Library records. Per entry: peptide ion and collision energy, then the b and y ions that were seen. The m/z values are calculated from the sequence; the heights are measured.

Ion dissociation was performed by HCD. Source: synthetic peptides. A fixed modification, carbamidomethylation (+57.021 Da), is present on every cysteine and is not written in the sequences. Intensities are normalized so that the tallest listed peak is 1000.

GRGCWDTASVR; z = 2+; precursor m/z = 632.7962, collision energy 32
175.119, 766 [y1+]
214.130, 168 [b2+]
271.151, 64 [b3+]
274.187, 65 [y2+]
361.219, 39 [y3+]
417.172, 20 [b7++]
431.182, 24 [b4+]
432.257, 61 [y4+]
496.206, 30 [b9++]
533.304, 1000 [y5+]
648.331, 216 [y6+]
732.288, 837 [b6+]
833.336, 75 [b7+]
834.410, 217 [y7+]
904.373, 112 [b8+]
991.405, 178 [b9+]
994.441, 86 [y8+]
1051.463, 421 [y9+]
1090.474, 183 [b10+]

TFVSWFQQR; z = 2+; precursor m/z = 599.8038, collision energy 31
175.119, 76 [y1+]
249.123, 802 [b2+]
303.178, 57 [y2+]
348.192, 95 [b3+]
382.696, 29 [y5++]
426.212, 14 [y6++]
431.236, 103 [y3+]
435.224, 26 [b4+]
475.746, 14 [y7++]
578.305, 311 [y4+]
764.384, 290 [y5+]
851.416, 1000 [y6+]
950.484, 687 [y7+]

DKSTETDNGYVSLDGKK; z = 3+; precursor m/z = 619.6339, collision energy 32
147.113, 125 [y1+]
244.129, 131 [b2+]
275.208, 46 [y2+]
324.190, 57 [y6++]
331.161, 56 [b3+]
332.229, 188 [y3+]
373.724, 114 [y7++]
447.256, 181 [y4+]
474.699, 86 [b9++]
483.766, 56 [y9++]
540.788, 65 [y10++]
560.340, 177 [y5+]
561.251, 90 [b5+]
647.372, 1000 [y6+]
648.825, 66 [y12++]
662.299, 47 [b6+]
713.346, 70 [y13++]
746.441, 720 [y7+]
763.870, 42 [y14++]
777.326, 137 [b7+]
807.386, 117 [y15++]
891.369, 39 [b8+]
909.504, 99 [y8+]
948.391, 284 [b9+]
966.525, 138 [y9+]
1080.568, 42 [y10+]
1111.454, 124 [b10+]
1195.595, 40 [y11+]
1296.643, 32 [y12+]

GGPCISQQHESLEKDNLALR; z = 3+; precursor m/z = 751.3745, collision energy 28
115.050, 15 [b2+]
175.119, 54 [y1+]
212.103, 51 [b3+]
288.203, 14 [y2+]
359.240, 27 [y3+]
372.134, 174 [b4+]
415.248, 35 [y7++]
472.324, 14 [y4+]
479.769, 21 [y8++]
485.218, 123 [b5+]
536.311, 20 [y9++]
572.250, 20 [b6+]
579.828, 78 [y10++]
586.367, 73 [y5+]
644.349, 58 [y11++]
701.394, 112 [y6+]
712.317, 18 [b13++]
712.878, 151 [y12++]
776.908, 101 [y13++]
829.489, 67 [y7+]
833.878, 14 [b15++]
840.937, 104 [y14++]
884.453, 1000 [y15++]
940.995, 426 [y16++]
958.532, 67 [y8+]
965.426, 19 [b9+]
1021.010, 177 [y17++]
1069.537, 30 [y18++]
1071.616, 20 [y9+]
1094.468, 18 [b10+]
1158.648, 51 [y10+]
1287.690, 28 [y11+]
1423.627, 10 [b13+]

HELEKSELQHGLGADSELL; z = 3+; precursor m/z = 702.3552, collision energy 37
132.102, 313 [y1+]
245.186, 370 [y2+]
267.109, 1000 [b2+]
380.193, 232 [b3+]
509.235, 328 [b4+]
576.288, 21 [y5+]
616.307, 126 [b10++]
637.330, 143 [b5+]
644.818, 225 [b11++]
701.360, 179 [b12++]
724.362, 66 [b6+]
729.870, 159 [b13++]
765.389, 203 [b14++]
822.902, 307 [b15++]
853.405, 108 [b7+]
866.418, 171 [b16++]
930.940, 201 [b17++]
966.489, 135 [b8+]
1094.548, 172 [b9+]
1231.607, 84 [b10+]

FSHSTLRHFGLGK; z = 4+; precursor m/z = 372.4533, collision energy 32
147.113, 447 [y1+]
204.134, 1000 [y2+]
235.108, 89 [b2+]
261.158, 90 [y5++]
317.218, 154 [y3+]
329.687, 25 [y6++]
374.240, 478 [y4+]
390.865, 25 [b10+++]
415.219, 79 [b7++]
418.235, 445 [y11+++]
447.246, 183 [y12+++]
464.280, 87 [y8++]
483.749, 189 [b8++]
514.804, 203 [y9++]
521.308, 175 [y5+]
558.320, 855 [y10++]
585.794, 85 [b10++]
658.367, 109 [y6+]
814.468, 34 [y7+]
829.432, 125 [b7+]

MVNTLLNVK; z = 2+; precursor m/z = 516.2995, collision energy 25
147.113, 33 [y1+]
231.116, 445 [b2+]
246.181, 23 [y2+]
345.159, 67 [b3+]
360.224, 71 [y3+]
401.245, 22 [y7++]
446.207, 39 [b4+]
450.779, 30 [y8++]
473.308, 159 [y4+]
559.291, 23 [b5+]
586.392, 126 [y5+]
672.375, 8 [b6+]
687.440, 172 [y6+]
786.418, 5 [b7+]
801.483, 1000 [y7+]
900.551, 149 [y8+]

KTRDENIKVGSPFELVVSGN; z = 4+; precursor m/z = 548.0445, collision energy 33
133.061, 607 [y1+]
190.082, 213 [y2+]
277.114, 226 [y3+]
376.183, 47 [y4+]
429.227, 22 [b7++]
442.577, 104 [b12+++]
475.251, 13 [y5+]
491.600, 82 [b13+++]
493.275, 21 [b8++]
501.278, 31 [b4+]
534.614, 392 [b14+++]
542.809, 16 [b9++]
571.320, 16 [b10++]
572.309, 151 [b15+++]
614.836, 78 [b11++]
630.321, 17 [b5+]
663.362, 32 [b12++]
736.896, 209 [b13++]
744.363, 26 [b6+]
801.418, 1000 [b14++]
844.946, 39 [y16++]
857.448, 77 [b7+]
857.960, 782 [b15++]
907.494, 182 [b16++]
985.543, 25 [b8+]
1084.611, 20 [b9+]

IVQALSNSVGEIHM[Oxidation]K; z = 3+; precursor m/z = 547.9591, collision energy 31
147.113, 72 [y1+]
213.160, 614 [b2+]
272.649, 17 [y4++]
294.148, 282 [y2+]
337.171, 6 [y5++]
341.218, 215 [b3+]
365.681, 101 [y6++]
412.255, 142 [b4+]
415.215, 51 [y7++]
431.207, 365 [y3+]
458.731, 84 [y8++]
515.753, 110 [y9++]
525.340, 56 [b5+]
544.291, 215 [y4+]
559.269, 346 [y10++]
612.372, 12 [b6+]
615.811, 207 [y11++]
651.330, 296 [y12++]
673.334, 85 [y5+]
674.865, 254 [b13++]
715.359, 230 [y13++]
726.414, 9 [b7+]
730.355, 1000 [y6+]
748.382, 6 [b14++]
764.893, 77 [y14++]
813.446, 50 [b8+]
829.424, 230 [y7+]
916.456, 192 [y8+]
1030.499, 127 [y9+]
1117.531, 251 [y10+]
1230.615, 93 [y11+]
1301.652, 36 [y12+]

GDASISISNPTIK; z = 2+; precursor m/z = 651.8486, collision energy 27
147.113, 43 [y1+]
173.056, 41 [b2+]
244.093, 119 [b3+]
260.197, 20 [y2+]
331.125, 201 [b4+]
361.245, 10 [y3+]
386.732, 3 [y7++]
430.248, 6 [y8++]
444.209, 75 [b5+]
458.297, 177 [y4+]
486.790, 21 [y9++]
530.306, 7 [y10++]
531.241, 36 [b6+]
565.824, 5 [y11++]
572.340, 100 [y5+]
644.325, 11 [b7+]
659.372, 390 [y6+]
731.357, 5 [b8+]
772.456, 214 [y7+]
845.400, 3 [b9+]
859.488, 1000 [y8+]
972.572, 171 [y9+]
1043.500, 1 [b11+]
1059.604, 75 [y10+]
1130.642, 8 [y11+]
1156.584, 2 [b12+]